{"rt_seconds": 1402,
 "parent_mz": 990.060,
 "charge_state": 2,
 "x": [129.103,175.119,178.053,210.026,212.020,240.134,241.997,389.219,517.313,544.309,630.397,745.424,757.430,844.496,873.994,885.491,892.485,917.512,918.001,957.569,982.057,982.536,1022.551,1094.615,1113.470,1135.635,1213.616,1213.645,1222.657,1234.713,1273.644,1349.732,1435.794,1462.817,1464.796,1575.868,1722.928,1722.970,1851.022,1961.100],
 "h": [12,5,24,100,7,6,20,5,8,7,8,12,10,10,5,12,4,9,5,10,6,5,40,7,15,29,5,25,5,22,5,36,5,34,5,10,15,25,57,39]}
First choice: KQFIIDVIHQGRPNVSK
P(correct): 0.99
Alternative assignments: -
Modified residues: none; Calculated mass: 1978.1112 Da; Share of listed intensity explained: 53%; Backbone bonds with an ion: 10 of 16; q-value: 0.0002; From protein: 40S ribosomal protein S24 (ACA1_069330, L8HCS6); Protein positions: 20-36; Species: Acanthamoeba castellanii
Assignments: 129.103 = y1-H2O, 240.134 = b2-NH3, 389.219 = internal QFI, 517.313 = b4, 544.309 = y5, 630.397 = b5, 745.424 = b6, 757.430 = y7, 844.496 = b7, 885.491 = y8, 917.512 = y16-NH3++, 957.569 = b8, 1022.551 = y9, 1135.635 = y10, 1234.713 = y11, 1349.732 = y12, 1462.817 = y13, 1722.970 = y15, 1851.022 = y16

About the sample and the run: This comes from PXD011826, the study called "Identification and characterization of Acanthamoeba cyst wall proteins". Biological source: Acanthamoeba castellanii str. Neff. Peptides were generated by digestion with trypsin.